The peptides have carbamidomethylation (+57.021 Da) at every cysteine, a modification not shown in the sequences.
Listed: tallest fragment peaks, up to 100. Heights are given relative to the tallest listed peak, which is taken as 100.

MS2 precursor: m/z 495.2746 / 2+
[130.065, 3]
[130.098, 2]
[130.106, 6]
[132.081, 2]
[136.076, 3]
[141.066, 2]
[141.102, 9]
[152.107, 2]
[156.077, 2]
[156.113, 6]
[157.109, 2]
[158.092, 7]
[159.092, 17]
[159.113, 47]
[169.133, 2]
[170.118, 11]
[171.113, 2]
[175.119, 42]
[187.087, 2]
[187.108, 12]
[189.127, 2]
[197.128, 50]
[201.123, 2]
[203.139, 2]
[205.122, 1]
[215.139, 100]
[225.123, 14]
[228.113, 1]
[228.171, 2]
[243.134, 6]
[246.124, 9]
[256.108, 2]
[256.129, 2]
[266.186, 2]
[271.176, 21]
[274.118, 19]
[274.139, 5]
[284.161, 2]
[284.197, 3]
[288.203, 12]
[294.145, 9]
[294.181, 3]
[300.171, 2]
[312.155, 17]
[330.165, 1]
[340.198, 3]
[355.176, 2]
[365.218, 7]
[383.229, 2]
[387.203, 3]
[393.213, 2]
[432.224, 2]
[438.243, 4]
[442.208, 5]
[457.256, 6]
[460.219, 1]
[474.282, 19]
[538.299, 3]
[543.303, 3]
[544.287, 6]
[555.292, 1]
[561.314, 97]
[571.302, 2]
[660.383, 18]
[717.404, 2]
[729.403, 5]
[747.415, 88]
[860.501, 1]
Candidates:
* EISVSWLR, probability 99%
Mods: none
Elemental formula: C45H72N12O13
Theoretical neutral mass: 988.5342 Da
Precursor mass error: +0.5 ppm
Share of listed intensity explained: 78%
Bond coverage: 7 of 7
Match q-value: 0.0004
Protein's organism: Equus caballus
Observed mass: 988.535 Da
Explained peaks: 215.139 = a2 | 561.314 = y4 | 747.415 = y6 | 159.113 = internal SV-CO | 175.119 = y1 | 271.176 = y2-NH3 | 274.118 = internal SW | 474.282 = y3 | 660.383 = y5 | 159.092 = immonium W | 312.155 = b3-H2O | 225.123 = b2-H2O | 288.203 = y2 | 187.108 = internal SV | 246.124 = internal SW-CO | 158.092 = y1-NH3 | 544.287 = y4-NH3 | 457.256 = y3-NH3 | 243.134 = b2 | 274.139 = internal SVS | 729.403 = y6-H2O | 387.203 = internal SWL | 543.303 = y4-H2O | 256.129 = internal SVS-H2O | 300.171 = internal WL | 201.123 = internal IS | 157.109 = y1-H2O | 256.108 = internal SW-H2O | 860.501 = y7 | 460.219 = internal SVSW | 330.165 = b3

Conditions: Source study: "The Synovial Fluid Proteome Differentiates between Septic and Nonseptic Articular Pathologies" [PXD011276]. Source organism: Equus caballus. Sample conditions: material: synovial fluid; health: osteochondrosis; extract: ProteoMiner low-abundance protein enrichment, on-bead tryptic digest. The peptides result from digestion with trypsin. Instrument for these spectra: Q Exactive.